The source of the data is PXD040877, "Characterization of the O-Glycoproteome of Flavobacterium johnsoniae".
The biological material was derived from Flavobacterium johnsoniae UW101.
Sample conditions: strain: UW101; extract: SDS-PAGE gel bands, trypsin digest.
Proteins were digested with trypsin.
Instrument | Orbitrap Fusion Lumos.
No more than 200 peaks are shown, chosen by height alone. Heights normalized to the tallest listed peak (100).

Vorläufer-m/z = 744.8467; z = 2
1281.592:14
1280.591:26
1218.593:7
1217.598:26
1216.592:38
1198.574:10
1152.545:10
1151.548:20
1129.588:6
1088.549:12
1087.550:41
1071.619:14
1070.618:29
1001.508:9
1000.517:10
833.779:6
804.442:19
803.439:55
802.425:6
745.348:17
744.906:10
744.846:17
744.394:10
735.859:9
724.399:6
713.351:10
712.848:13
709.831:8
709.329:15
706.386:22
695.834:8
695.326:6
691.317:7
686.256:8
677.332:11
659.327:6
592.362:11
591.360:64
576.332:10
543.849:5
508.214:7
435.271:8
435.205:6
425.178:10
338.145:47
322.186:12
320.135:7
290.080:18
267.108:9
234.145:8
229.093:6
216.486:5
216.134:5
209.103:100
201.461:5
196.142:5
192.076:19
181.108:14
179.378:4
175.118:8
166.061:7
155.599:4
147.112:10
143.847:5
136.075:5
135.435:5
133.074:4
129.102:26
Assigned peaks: 175.12 -> y1, 322.19 -> y2, 435.27 -> y3, 591.36 -> y5, 706.39 -> y6, 803.44 -> y7, 1151.55 -> y10, 1280.59 -> y11, 709.33 -> y12^2, 209.10 -> b2, 338.15 -> b3, 425.18 -> b4, 686.26 -> b6, 1000.52 -> y9-CH4SO, 1087.55 -> y10-CH4SO, 1216.59 -> y11-CH4SO, 677.33 -> y12-CH4SO^2, 320.14 -> b3-H2O, 508.21 -> b5-CH4SO, 181.11 -> a2, 712.85 -> parent-CH4SO^2, 744.85 -> parent^2, 267.11 -> internal-HE, 592.36 -> y5 M+1, 709.83 -> y12^2 M+1, 713.35 -> parent-CH4SO^2 M+1, 745.35 -> parent^2 M+1, 804.44 -> y7 M+1, 1088.55 -> y10-CH4SO M+1, 1152.55 -> y10 M+1, 1217.60 -> y11-CH4SO M+1, 1218.59 -> y11-CH4SO M+2, 1281.59 -> y11 M+1
ID: AHESM[Oxidation]NPN[Deamidated]GVIFR
How sure: firm, 99%
Mods: oxidation on M5 and deamidation on N8 | Monoisotopic mass: 1487.6827 Da | Precursor mass error: -2.6 ppm | Intensity explained: 70% | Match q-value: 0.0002 | From protein: Uncharacterized protein (Fjoh_0752, A5FLY0) | Protein positions: 37-49 | Taxon: Flavobacterium johnsoniae | Measured neutral mass: 1487.679 Da